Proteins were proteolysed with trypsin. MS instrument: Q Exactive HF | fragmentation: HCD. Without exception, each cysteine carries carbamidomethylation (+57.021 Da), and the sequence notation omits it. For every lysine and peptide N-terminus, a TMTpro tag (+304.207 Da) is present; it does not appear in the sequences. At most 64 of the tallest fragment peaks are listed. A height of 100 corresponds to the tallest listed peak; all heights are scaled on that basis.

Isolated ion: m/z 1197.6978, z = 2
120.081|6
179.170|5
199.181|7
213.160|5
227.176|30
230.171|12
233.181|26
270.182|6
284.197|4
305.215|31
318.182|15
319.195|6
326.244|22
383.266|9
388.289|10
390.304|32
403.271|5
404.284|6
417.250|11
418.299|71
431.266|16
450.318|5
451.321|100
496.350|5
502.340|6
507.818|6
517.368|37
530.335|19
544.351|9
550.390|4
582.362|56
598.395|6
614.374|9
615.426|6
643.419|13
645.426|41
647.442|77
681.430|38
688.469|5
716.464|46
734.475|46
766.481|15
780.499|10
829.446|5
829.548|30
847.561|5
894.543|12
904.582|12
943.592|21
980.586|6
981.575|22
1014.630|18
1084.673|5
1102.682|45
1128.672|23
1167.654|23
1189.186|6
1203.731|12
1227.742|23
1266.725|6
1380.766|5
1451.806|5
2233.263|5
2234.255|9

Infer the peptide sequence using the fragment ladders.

The precursor is at m/z 1197.6978, its charge is 2+, and its neutral mass is 2393.381 Da.

y ions read from the C-terminal end; the starting point is water plus a proton (19.018):
y1 451.321: +432.303 = K(+304.21)
y2 582.362: +131.041 = M
y3 681.430: +99.068 = V
y4 780.499: +99.069 = V
y5 894.543: +114.044 = N
y6 981.575: +87.032 = S
y7 1167.654: +186.079 = W
y8 1266.725: +99.071 = V
y9 1380.766: +114.041 = N
y10 1451.806: +71.040 = A
From the end of the y ladder to the whole peptide (MH+): 942.58 = an unread stretch

b series, reading in from the N-terminus, initial value a proton (1.007):
b1 418.299: +417.292 = L/I with the terminal +304.21
b2 517.368: +99.069 = V
b3 645.426: +128.058 = Q
b4 716.464: +71.038 = A
b5 829.548: +113.084 = L/I
b6 943.592: +114.044 = N
b7 1014.630: +71.038 = A
b8 1128.672: +114.042 = N
b9 1227.742: +99.070 = V

The peptide IVQALNANVWSNVVMK is the match, with a theoretical mass of 2393.375 Da. The steps do not tell L from I, so the letters chosen there are not shown by the ladders.

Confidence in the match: 0.99
Annotated peaks: y1 +K (451.32); y2 +M (582.36); y3 +V (681.43); y4 +V (780.50); y5 +N (894.54); y6 +S (981.58); y7 +W (1167.65); y8 +V (1266.73); y9 +N (1380.77); y10 +A (1451.81); b1 +I (418.30); b2 +V (517.37); b3 +Q (645.43); b4 +A (716.46); b5 +L (829.55); b6 +N (943.59); b7 +A (1014.63); b8 +N (1128.67); b9 +V (1227.74); a1 (390.30); a4 (688.47); precursor-NH3^2 (1189.19); tag ion (305.22)